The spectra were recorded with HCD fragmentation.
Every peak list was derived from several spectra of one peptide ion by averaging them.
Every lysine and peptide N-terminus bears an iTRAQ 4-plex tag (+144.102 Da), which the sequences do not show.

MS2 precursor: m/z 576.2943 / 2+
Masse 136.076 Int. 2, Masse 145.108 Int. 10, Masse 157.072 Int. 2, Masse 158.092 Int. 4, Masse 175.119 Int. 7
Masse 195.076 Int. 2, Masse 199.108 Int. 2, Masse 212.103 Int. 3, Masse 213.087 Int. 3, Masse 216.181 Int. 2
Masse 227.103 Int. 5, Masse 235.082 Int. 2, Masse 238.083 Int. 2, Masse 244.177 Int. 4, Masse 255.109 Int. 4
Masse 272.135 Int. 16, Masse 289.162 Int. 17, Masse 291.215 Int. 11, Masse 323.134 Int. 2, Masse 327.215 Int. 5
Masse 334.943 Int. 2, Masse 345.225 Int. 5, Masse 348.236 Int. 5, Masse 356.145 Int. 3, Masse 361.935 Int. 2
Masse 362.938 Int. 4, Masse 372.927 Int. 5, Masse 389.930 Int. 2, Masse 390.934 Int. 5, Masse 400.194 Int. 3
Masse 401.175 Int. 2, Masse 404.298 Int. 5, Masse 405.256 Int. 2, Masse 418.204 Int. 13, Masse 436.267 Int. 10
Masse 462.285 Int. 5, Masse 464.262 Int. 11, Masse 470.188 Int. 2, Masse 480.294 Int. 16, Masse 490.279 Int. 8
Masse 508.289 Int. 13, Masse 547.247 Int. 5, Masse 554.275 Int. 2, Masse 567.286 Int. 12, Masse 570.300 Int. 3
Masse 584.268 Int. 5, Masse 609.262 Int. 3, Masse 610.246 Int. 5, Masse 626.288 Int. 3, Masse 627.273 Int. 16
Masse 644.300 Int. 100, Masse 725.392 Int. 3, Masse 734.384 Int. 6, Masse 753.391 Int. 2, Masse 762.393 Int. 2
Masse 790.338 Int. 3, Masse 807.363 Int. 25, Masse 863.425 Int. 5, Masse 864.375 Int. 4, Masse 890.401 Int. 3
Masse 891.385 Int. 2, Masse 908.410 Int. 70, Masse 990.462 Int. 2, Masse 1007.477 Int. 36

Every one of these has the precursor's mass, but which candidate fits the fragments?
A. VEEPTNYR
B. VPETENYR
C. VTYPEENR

C: VTYPEENR. Matched fragment ions of the b and y series: 3 for A, 3 for B and 12 for C.

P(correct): 99%
Identified fragments: 644.300 -> y5, 908.410 -> y7, 807.363 -> y6, 289.162 -> y2, 272.135 -> y2-NH3, 480.294 -> a3, 627.273 -> y5-NH3, 418.204 -> y3, 508.289 -> b3, 567.286 -> precursor-H2O++, 145.108 -> whole tag, 490.279 -> b3-H2O, 175.119 -> y1, 734.384 -> b5, 863.425 -> b6, 345.225 -> b2, 227.103 -> int PE, 327.215 -> b2-H2O, 547.247 -> y4, 244.177 -> b1, 158.092 -> y1-NH3, 356.145 -> int PEE, 890.401 -> y7-H2O, 400.194 -> y3-H2O, 626.288 -> y5-H2O, 790.338 -> y6-NH3, 401.175 -> y3-NH3, 891.385 -> y7-NH3, 136.076 -> immonium Y, 216.181 -> a1, 199.108 -> int PE-CO, 470.188 -> int PEEN